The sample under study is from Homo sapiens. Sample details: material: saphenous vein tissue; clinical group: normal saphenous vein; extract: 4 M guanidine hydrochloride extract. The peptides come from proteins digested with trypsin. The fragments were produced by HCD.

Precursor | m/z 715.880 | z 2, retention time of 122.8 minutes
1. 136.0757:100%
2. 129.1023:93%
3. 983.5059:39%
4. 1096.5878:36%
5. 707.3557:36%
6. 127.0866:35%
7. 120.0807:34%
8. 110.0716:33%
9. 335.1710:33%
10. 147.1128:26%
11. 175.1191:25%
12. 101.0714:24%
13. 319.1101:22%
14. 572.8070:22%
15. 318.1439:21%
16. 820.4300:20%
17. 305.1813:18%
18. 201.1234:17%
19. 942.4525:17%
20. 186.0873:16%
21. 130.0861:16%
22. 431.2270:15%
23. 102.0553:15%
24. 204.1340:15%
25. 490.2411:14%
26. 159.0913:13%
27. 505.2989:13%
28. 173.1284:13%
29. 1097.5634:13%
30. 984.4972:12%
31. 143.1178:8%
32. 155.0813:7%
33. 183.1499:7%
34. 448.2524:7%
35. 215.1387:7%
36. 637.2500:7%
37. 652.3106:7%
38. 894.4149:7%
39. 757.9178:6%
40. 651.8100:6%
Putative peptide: (carb)-YKIYLSDSLTGK
How sure: almost certain
Chemical formula: C65H103N15O21
Calculated monoisotopic mass: 1429.7453 Da
Matched intensity: 58%
Cleavages seen: 7 of 11
Source protein: Target of Nesh-SH3 (ABI3BP, Q7Z7G0)
Residues: 980-991
Protein's organism: Homo sapiens
Neutral mass: 1429.745 Da
Order taken from the database: Y1-K2, Y4-L5, S6-D7, S8-L9
Interpreted peaks: y1 = 147.1128, y2 = 204.1340, y3 = 305.1813, y5 = 505.2989, y7 = 707.3557, y9 = 983.5059, y10 = 1096.5878, b2 = 335.1710, b3 = 448.2524, y1-H2O = 129.1023, y1-NH3 = 130.0861, b2-NH3 = 318.1439, b3-NH3 = 431.2270, int. LS-CO = 173.1284, int. LS = 201.1234, int. LT = 215.1387, imm Y = 136.0757